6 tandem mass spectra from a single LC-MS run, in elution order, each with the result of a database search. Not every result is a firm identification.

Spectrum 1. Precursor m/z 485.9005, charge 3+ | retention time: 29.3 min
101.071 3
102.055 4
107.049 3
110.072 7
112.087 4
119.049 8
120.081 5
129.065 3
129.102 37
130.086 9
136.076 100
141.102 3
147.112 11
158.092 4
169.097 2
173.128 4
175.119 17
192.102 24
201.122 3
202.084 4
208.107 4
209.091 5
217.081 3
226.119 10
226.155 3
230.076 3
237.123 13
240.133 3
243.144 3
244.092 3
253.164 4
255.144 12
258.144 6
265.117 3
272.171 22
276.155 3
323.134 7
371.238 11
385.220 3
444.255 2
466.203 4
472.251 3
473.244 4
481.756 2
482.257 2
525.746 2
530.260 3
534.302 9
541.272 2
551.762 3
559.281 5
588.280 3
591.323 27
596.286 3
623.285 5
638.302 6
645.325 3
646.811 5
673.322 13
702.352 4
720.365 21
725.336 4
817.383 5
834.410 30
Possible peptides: {"YTN[Deamidated]NKNEGYVPR": 0.50, "YTNN[Deamidated]KNEGYVPR": 0.45}
Protein match: Tyrosine-protein kinase (MEDL_6393, A0A8S3Q462)
Peak assignments for the leading candidate:
mz,ion
136.076,Y immonium
834.410,y7
591.323,y5
272.171,y2
720.365,y6
175.119,y1
237.123,a2
255.144,y2-NH3
371.238,y3
534.302,y4
638.302,y11-NH3^2
817.383,y7-NH3
646.811,y11^2
158.092,y1-NH3
702.352,y6-H2O
102.055,E immonium
473.244,y8-NH3^2
112.087,R-NH3 immonium
596.286,y10^2
217.081,internal TN[Deamidated]
243.144,internal NK
230.076,internal N[Deamidated]N
530.260,y9-NH3^2
265.117,b2
244.092,internal NE
482.257,y8^2+i
481.756,y8^2

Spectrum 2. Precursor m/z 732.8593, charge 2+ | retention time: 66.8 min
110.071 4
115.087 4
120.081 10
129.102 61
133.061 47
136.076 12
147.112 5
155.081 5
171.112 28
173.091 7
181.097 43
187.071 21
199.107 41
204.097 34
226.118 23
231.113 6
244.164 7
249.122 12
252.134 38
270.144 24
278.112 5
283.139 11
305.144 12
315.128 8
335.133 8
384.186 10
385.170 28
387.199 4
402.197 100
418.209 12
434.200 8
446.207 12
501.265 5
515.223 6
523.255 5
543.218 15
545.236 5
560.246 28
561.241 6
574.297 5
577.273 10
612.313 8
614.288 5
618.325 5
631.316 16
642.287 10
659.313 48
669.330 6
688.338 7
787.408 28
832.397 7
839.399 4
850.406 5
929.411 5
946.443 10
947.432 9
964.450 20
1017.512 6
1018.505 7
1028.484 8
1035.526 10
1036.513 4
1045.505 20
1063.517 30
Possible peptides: {"EFKPQGYNVPTAN": 0.99}
Calculated monoisotopic mass: 1463.7045 Da | Share of listed intensity explained: 75% | Protein match: NAD-dependent epimerase/dehydratase domain-containing protein (MEDL_32712, A0A8S3SEA7) | Cleavage: one end was not made by the enzyme
Peak assignments:
mz,ion
402.197,y4
659.313,internal PQGYNV
133.061,y1
181.097,internal PT-H2O
199.107,internal PT
252.134,internal PTA-H2O
204.097,y2
1063.517,b9
171.112,internal PT-CO
560.246,internal PQGYN
385.170,y4-NH3
270.144,internal PTA
226.118,internal PQ
187.071,y2-NH3
1045.505,b9-H2O
964.450,b8
631.316,b11^2
136.076,Y immonium
305.144,y3
249.122,a2
283.139,internal PQG
946.443,b8-H2O
1035.526,a9
384.186,y4-H2O
120.081,F immonium
947.432,b8-NH3
335.133,internal GYN
612.313,b5-H2O
434.200,internal GYNV
173.091,internal TA
832.397,b7-H2O
669.330,b6-H2O
850.406,b7
155.081,internal TA-H2O
523.255,b9-H2O^2
501.265,y5
278.112,internal YN
387.199,b3-H2O

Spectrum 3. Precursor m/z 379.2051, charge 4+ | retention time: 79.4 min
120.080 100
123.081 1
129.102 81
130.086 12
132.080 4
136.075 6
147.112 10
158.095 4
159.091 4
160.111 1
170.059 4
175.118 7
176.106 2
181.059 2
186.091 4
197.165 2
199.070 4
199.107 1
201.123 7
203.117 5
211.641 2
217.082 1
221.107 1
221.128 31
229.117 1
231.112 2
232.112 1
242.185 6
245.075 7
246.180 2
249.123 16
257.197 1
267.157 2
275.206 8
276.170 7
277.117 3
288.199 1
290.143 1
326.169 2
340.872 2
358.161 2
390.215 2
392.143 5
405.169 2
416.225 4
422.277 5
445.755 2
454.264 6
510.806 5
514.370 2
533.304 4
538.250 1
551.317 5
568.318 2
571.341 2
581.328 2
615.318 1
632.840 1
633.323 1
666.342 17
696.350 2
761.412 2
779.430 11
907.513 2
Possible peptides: {"TFEDLKIDEFKK isolated at M+1": 0.99}
Calculated monoisotopic mass: 1511.7872 Da | Share of listed intensity explained: 83% | Protein match: 3-dehydrosphinganine reductase (MEDL_9313, A0A8S3QGA2)
Peak assignments:
mz,ion
120.080,F immonium
129.102,y1-H2O
221.128,a2
666.342,y5
249.123,b2
130.086,y1-NH3
779.430,y6
147.112,y1
275.206,y2
201.123,internal DL-CO
276.170,internal FK
245.075,internal ED
454.264,y7^2
242.185,internal LK
510.806,y8^2
422.277,y3
392.143,internal FED
551.317,y4
533.304,y4-H2O
277.117,internal FE
761.412,y6-H2O
211.641,y3^2
340.872,y8^3
568.318,y9^2
358.161,internal EDL
907.513,y7
445.755,y7-NH3^2
231.112,b2-H2O
267.157,y4-H2O^2
390.215,y6^2
257.197,y2-H2O
217.082,internal ED-CO
632.840,y10^2
229.117,internal DL

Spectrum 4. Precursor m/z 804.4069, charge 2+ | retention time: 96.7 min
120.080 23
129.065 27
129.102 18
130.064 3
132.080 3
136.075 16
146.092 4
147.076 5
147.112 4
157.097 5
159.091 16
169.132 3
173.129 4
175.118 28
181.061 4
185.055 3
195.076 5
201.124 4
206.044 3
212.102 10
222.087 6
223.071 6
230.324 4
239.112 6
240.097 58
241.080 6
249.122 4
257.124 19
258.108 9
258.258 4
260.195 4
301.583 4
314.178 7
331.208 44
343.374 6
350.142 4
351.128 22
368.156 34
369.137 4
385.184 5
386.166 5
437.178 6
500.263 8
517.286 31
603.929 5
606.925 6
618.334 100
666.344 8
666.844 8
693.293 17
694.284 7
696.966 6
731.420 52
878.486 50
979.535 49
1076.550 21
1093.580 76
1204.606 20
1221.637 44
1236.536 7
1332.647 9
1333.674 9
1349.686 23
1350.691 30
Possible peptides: {"EQQQNTFITWGVR isolated at M+1": 0.99}
Calculated monoisotopic mass: 1605.7900 Da | Share of listed intensity explained: 78%
Peak assignments:
mz,ion
618.334,y5
1093.580,y9
240.097,b2-H2O
731.420,y6
878.486,y7
979.535,y8
1221.637,y10
331.208,y3
368.156,b3-H2O
517.286,y4
1350.691,y11+i
175.118,y1
120.080,F immonium
1349.686,y11
1076.550,y9-NH3
1204.606,y10-NH3
257.124,internal QQ
129.102,internal GV-CO
159.091,W immonium
258.108,b2
666.844,y11-H2O^2+i
666.344,y11-H2O^2
500.263,y4-NH3
314.178,y3-NH3
241.080,b2-NH3
386.166,b3
385.184,internal QQQ
157.097,internal GV
369.137,b3-NH3
249.122,internal TF

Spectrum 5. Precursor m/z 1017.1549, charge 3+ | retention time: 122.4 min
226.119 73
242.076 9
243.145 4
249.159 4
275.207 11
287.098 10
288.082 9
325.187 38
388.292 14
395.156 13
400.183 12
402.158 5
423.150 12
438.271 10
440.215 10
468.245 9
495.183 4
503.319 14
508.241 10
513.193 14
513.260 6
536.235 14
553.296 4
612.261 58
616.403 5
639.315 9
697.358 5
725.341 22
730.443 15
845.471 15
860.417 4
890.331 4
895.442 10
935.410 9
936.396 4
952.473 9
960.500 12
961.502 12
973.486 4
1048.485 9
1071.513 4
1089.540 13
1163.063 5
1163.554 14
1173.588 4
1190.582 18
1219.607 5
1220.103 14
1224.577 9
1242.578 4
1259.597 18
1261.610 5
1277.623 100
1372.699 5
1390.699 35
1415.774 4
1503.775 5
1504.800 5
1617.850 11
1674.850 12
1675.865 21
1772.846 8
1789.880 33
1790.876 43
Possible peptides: {"DGDPQVIGSDYIN[Deamidated]GNLISTEDDNLDLKK": 0.98}
Calculated monoisotopic mass: 3048.4411 Da | Share of listed intensity explained: 80% | Protein match: Tyrosine-protein phosphatase non-receptor type (MEDL_4107, A0A8S3PZ24)
Peak assignments:
mz,ion
1277.623,y11
226.119,internal PQ
612.261,b6
1790.876,y16+i
325.187,internal PQV
1390.699,y12
1789.880,y16
725.341,b7
1675.865,y15+i
1190.582,y10
1259.597,y11-H2O
845.471,y7
730.443,y6
513.193,b5
388.292,y3
503.319,y4
1089.540,y9
400.183,internal IN[Deamidated]GN
1674.850,y15
961.502,y8+i
960.500,y8
423.150,internal GSDY
275.207,y2
1617.850,y14
895.442,y16^2
438.271,internal PQVI
440.215,internal DPQV
287.098,internal N[Deamidated]GN
288.082,b3
639.315,y11^2
1772.846,b17
1503.775,y13
1163.063,y21^2
616.403,y5
1372.699,y12-H2O
1219.607,y22^2
1242.578,b12-H2O
1071.513,y9-H2O
495.183,b5-H2O

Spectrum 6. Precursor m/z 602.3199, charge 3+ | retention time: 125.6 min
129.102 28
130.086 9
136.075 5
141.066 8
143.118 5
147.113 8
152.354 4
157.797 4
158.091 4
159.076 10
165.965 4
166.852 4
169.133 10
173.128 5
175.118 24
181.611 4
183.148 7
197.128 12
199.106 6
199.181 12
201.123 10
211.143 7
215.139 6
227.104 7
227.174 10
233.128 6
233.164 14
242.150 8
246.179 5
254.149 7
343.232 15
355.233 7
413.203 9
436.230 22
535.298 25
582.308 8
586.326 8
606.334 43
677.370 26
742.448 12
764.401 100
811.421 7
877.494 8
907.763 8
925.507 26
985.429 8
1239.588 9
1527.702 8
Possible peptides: {"LLQPLSDC[Carbamidomethyl]ISAAVNFR isolated at M+1": 0.99}
Calculated monoisotopic mass: 1802.9349 Da | Share of listed intensity explained: 58% | Protein match: CAP1_2 (MEDL_35363, A0A8S3SJS5)
Peak assignments:
mz,ion
764.401,y7
606.334,y5
677.370,y6
535.298,y4
175.118,y1
436.230,y3
199.181,a2
201.123,internal LS
227.174,b2
159.076,internal SA
1239.588,y11
413.203,internal PLSD
877.494,y8
242.150,internal LQ
141.066,internal SA-H2O
211.143,internal PL
183.148,internal PL-CO
355.233,b3
173.128,internal LS-CO
158.091,y1-NH3

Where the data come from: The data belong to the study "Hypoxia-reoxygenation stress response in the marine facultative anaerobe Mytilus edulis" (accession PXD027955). The sample analysed here came from Mytilus edulis. The study tests how isolated mitochondria of the blue mussel respond to acute hypoxia-reoxygenation stress (10 min anoxia then 15 min reoxygenation) compared with normoxic controls. Enriched mitochondrial phosphoproteins were analysed by label-free LC-MS/MS in five biological replicates per condition. Sample conditions: material: digestive gland mitochondria; extract: phosphoprotein enrichment; treatment: normoxic control. Protein cleavage by trypsin. Instrument = Q Exactive.